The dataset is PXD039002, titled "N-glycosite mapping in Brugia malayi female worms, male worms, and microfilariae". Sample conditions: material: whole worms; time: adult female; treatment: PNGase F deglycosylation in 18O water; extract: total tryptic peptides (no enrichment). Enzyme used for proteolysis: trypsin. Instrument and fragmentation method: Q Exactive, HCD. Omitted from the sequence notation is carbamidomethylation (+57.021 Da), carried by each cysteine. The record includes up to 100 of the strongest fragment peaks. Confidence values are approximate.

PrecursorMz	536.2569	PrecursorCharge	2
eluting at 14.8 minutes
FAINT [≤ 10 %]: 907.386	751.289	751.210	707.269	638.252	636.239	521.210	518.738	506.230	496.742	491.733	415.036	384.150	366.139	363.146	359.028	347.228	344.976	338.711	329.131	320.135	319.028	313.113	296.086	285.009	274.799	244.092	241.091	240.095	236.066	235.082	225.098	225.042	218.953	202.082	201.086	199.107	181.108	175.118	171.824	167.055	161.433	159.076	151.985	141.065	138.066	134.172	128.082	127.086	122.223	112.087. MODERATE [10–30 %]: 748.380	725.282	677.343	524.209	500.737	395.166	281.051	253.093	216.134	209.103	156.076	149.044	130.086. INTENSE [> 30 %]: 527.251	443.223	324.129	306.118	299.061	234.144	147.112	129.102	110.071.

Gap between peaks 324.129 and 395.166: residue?
Delta = 71.037; match: alanine (A) (residue mass 71.037).

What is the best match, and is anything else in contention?
ADHAENSLSK
Confidence: 99%
Next best: none

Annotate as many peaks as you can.
110.07: immonium H, 129.10: y1-H2O, 130.09: y1-NH3, 147.11: y1, 159.08: a2, 181.11: internal-HA-CO, 201.09: internal-AE, 202.08: internal-NS, 209.10: internal-HA, 216.13: y2-H2O, 225.10: internal-DH-CO, 234.14: y2, 244.09: internal-EN, 253.09: internal-DH, 306.12: b3-H2O, 324.13: b3, 347.23: y3, 363.15: b7^2+, 395.17: b4, 443.22: y8^2+, 491.73: y9-H2O^2+, 500.74: y9^2+, 524.21: b5, 527.25: prec-H2O^2+, 638.25: b6, 677.34: y6, 707.27: b7-H2O, 725.28: b7, 748.38: y7, 907.39: b9-H2O

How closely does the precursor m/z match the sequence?
With a calculated m/z of 536.2569, the error comes to 0.0 ppm.

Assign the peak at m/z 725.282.
Ion: b7. m/z: 725.282. Corresponds to the first 7 residues (ADHAENS), charge 1+.